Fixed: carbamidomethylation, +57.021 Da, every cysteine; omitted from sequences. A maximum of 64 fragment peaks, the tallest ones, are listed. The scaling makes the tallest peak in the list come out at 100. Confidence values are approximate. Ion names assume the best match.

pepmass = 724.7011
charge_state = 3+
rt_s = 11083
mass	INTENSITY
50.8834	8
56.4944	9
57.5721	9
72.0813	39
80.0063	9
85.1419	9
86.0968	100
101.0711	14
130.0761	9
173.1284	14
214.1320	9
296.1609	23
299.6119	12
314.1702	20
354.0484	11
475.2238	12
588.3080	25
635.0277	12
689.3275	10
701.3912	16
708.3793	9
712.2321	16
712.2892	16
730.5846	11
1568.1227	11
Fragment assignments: {"475.2238": "y4", "588.3080": "y5", "701.3912": "y6", "314.1702": "b3", "214.1320": "y2-H2O", "296.1609": "b3-H2O", "72.0813": "imm V", "86.0968": "imm L/I", "101.0711": "imm Q"}
Leading candidate: (+42.01)-ASIESYVDHTVQVILQDGR 60%
Observed mass: 2171.081 Da

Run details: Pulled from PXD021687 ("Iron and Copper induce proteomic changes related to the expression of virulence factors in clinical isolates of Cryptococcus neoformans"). In terms of species, the sample is from Cryptococcus neoformans VNI. Sample conditions: strain: clinical isolate 2807 (VNI); material: cytoplasmic protein extract of yeast cells; medium: minimal medium. The digest was prepared with trypsin. Source instrument: Q Exactive HF.